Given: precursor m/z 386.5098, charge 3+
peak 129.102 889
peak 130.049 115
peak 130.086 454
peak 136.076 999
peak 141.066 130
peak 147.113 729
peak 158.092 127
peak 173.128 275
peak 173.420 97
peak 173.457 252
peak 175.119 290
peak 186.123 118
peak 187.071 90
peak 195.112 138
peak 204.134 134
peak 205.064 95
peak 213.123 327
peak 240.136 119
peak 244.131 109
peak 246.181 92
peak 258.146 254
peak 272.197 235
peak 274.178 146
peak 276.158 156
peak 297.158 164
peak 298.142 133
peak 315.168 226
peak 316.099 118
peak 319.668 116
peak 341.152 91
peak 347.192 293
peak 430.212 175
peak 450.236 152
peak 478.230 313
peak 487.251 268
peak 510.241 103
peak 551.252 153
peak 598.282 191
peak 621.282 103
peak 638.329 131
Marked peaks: y1 = 147.11, y2 = 276.16, y3 = 347.19, y5 = 551.25, b2 = 186.12, b3 = 315.17, b4 = 478.23, y1-H2O = 129.10, y1-NH3 = 130.09, y2-H2O = 258.15, y5-CH4SO = 487.25, b3-H2O = 297.16, b3-NH3 = 298.14, a4 = 450.24, int. GE = 187.07, int. GM[Oxidation] = 205.06, Y immonium = 136.08
Ranking:
- KGEYEGM[Oxidation]AEK - near certain
Formula: C48H76N12O19S
Calculated monoisotopic mass: 1156.5070 Da
Explained intensity: 60%
Backbone bonds with an ion: 7 of 9
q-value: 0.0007
Source protein: glutamate formimidoyltransferase (ftcD, D5RBK0)
Position in protein: 143-152
Taxon: Fusobacterium nucleatum
Measured neutral mass: 1156.508 Da
Residues the ladder does not order: K1-G2, G6-M7

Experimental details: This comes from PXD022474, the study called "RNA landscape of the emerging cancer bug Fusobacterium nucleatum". Sample species: Fusobacterium nucleatum subsp. nucleatum ATCC 23726. Proteins were cut into peptides with trypsin. Fragmentation was carried out by HCD, with Orbitrap Fusion as the instrument.